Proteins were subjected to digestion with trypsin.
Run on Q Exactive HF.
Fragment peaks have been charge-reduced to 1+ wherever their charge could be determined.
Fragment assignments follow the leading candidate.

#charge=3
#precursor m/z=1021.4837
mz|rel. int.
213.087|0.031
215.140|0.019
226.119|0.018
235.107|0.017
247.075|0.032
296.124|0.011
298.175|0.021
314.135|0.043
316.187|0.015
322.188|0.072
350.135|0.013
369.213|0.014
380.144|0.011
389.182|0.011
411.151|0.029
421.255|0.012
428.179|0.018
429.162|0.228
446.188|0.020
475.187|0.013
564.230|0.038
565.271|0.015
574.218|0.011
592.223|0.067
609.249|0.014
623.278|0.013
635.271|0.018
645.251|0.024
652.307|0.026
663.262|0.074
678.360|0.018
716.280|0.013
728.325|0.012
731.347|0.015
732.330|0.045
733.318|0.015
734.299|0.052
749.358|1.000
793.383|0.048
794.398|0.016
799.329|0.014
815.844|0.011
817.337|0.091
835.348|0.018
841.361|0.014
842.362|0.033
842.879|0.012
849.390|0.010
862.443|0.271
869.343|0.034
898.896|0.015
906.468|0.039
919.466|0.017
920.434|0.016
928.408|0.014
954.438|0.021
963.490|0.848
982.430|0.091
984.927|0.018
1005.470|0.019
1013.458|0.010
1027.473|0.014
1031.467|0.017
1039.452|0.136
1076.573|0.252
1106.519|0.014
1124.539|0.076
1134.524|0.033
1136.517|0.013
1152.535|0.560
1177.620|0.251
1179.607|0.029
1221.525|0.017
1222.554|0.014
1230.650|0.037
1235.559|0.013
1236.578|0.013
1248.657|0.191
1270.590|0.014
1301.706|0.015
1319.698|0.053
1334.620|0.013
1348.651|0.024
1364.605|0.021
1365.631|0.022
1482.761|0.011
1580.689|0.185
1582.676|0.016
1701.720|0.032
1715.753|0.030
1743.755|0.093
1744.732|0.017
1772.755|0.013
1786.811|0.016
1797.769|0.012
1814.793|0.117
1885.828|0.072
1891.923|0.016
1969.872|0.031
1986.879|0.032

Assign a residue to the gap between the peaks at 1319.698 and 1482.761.
Measured gap 163.063 versus residue mass 163.063: a match to tyrosine (Y).

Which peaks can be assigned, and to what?
| m/z | ion |
|---|---|
| 322.19 | y2 |
| 226.12 | y3(2+) |
| 565.27 | y4 |
| 652.31 | y5 |
| 749.36 | y6 |
| 862.44 | y7 |
| 963.49 | y8 |
| 1076.57 | y9 |
| 1177.62 | y10 |
| 1248.66 | y11 |
| 1319.70 | y12 |
| 1482.76 | y13 |
| 247.08 | b2 |
| 475.19 | b4 |
| 869.34 | b7 |
| 982.43 | b8 |
| 1039.45 | b9 |
| 1152.54 | b10 |
| 1364.61 | b12 |
| 1580.69 | b14 |
| 1743.76 | b15 |
| 1814.79 | b16 |
| 1885.83 | b17 |
| 1986.88 | b18 |
| 731.35 | y6-H2O |
| 732.33 | y6-NH3 |
| 1230.65 | y11-H2O |
| 1134.52 | b10-H2O |
| 1797.77 | b16-NH3 |
| 898.90 | b16-H2O(2+) |
| 954.44 | a8 |
| 1124.54 | a10 |
| 1715.75 | a15 |
| 213.09 | internal-PD |
| 215.14 | internal-TI |
| 235.11 | internal-YA |
| 296.12 | internal-PDT-H2O |
| 298.18 | internal-LPS |
| 314.14 | internal-PDT |
| 316.19 | internal-TIT |
| 350.14 | internal-DYA |
| 380.14 | internal-TDY |
| 421.26 | internal-HLGI |
| 428.18 | internal-PSNE |
| 429.16 | internal-PDTD |
| 592.22 | internal-PDTDY |
| 663.26 | internal-PDTDYA |

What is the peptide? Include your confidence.
MDIDQEHLGIPDTDYAATITLPSNEFR, probability 0.99

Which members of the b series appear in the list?
b2, b4, b7, b8, b9, b10, b12, b14, b15, b16, b17 and b18.

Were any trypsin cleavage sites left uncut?
Missed cleavages: none.